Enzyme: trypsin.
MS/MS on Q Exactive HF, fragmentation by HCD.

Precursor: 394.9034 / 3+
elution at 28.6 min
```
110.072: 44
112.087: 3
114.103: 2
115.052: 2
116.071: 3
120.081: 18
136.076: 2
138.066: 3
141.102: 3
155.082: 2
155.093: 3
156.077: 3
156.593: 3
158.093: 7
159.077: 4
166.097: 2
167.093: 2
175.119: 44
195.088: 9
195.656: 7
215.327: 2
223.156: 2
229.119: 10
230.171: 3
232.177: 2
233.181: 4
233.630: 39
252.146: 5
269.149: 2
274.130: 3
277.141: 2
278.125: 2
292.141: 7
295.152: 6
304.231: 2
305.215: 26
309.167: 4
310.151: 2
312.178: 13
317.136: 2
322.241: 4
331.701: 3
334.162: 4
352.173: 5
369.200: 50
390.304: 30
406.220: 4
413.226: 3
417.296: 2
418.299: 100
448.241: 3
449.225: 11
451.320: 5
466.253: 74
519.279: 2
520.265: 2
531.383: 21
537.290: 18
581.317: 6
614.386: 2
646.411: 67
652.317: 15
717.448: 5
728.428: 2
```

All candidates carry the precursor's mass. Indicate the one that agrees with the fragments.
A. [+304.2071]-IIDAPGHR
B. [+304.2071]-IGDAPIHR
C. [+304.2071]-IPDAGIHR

It's A: [+304.2071]-IIDAPGHR. The b and y ion matches total 13 for A, 4 for B and 4 for C.

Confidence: secure, 99%
Marked peaks: 110.072 is Imm-H, 112.087 is Imm-R-NH3, 155.082 is internal PG, 156.593 is y2^2, 158.093 is y1-NH3, 167.093 is internal GH-CO, 175.119 is y1, 195.088 is internal GH, 229.119 is internal ID, 233.630 is y4^2, 269.149 is y5^2, 292.141 is internal PGH, 295.152 is y2-NH3, 305.215 is tag ion, 312.178 is y2, 352.173 is y3-NH3, 369.200 is y3, 390.304 is a1, 418.299 is b1, 448.241 is y4-H2O, 449.225 is y4-NH3, 466.253 is y4, 520.265 is y5-NH3, 531.383 is b2, 537.290 is y5, 646.411 is b3, 652.317 is y6, 717.448 is b4